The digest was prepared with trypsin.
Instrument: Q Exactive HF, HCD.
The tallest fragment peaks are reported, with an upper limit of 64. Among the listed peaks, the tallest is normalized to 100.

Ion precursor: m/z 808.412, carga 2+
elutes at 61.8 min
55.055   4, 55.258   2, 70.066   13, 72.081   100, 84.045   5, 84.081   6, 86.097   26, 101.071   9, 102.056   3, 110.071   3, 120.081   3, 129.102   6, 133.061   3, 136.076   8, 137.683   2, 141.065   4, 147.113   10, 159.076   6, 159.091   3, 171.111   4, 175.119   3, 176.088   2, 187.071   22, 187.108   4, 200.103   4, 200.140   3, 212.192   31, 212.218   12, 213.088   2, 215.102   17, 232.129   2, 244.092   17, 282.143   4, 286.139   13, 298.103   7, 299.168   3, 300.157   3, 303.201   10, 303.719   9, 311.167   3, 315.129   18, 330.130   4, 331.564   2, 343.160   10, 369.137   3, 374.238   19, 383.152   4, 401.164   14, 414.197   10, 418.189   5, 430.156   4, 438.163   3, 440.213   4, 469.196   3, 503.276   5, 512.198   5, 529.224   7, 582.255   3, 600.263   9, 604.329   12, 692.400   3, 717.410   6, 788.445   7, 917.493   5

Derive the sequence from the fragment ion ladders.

The precursor, m/z 808.412 with charge state 2+, has neutral mass 1614.809 Da.

y ions in order from the C-terminus, measured from water plus a proton (19.018):
y1 147.113: +128.095 = K
y? 303.201: +156.088 = a gap, perhaps R, or G + V
y? 374.238: +71.037 = A
y? 503.276: +129.038 = E
y? 604.329: +101.053 = T
y? 717.410: +113.081 = L/I
y? 788.445: +71.035 = A
y? 917.493: +129.048 = E
From the last y ion up to MH+: 698.32 = a gap of unknown composition

Here is the b series, read from the N-terminus and starting from a proton (1.007):
b? 187.071: +186.064 = a gap, perhaps W, or A + D, or E + G
b? 286.139: +99.068 = V
b? 401.164: +115.025 = D
b? 529.224: +128.060 = Q
b? 600.263: +71.039 = A

The complement of y 917.493 lies 99.07 from b 600.263: V

Reading, N- to C-terminus: (186.064 Da)VDQAVEALTEA(156.088 Da)K (unresolved stretches are given as masses). L stands for leucine or isoleucine, which have the same mass.

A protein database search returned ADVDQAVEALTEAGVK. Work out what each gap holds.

AD accounts for the 186.064 gap (calc. 186.064).
GV accounts for the 156.088 gap (calc. 156.090).
Total: 1614.810 Da calculated, 1614.809 Da from the precursor.

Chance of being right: 0.99
Identified fragments:
72.081	imm V
86.097	imm L/I
187.071	b(2)
374.238	y(4)
315.129	DQA internal
244.092	DQ internal
215.102	DV internal
401.164	b(4)
286.139	b(3)
604.329	y(6)
303.201	y(3)
343.160	VDQ internal
414.197	VDQA internal
147.113	y(1)
101.071	imm Q
600.263	b(6)
529.224	b(5)
788.445	y(8)
129.102	y(1)-H2O
159.076	a(2)
717.410	y(7)
84.081	imm K-NH3
917.493	y(9)
503.276	y(5)
84.045	imm E-H2O
512.198	b(5)-NH3
200.103	QA internal
383.152	b(4)-H2O
330.130	DVD internal
187.108	DV-CO internal
282.143	AVE-H2O internal
171.111	AV internal
102.056	imm E
299.168	QAV internal
582.255	b(6)-H2O
300.157	AVE internal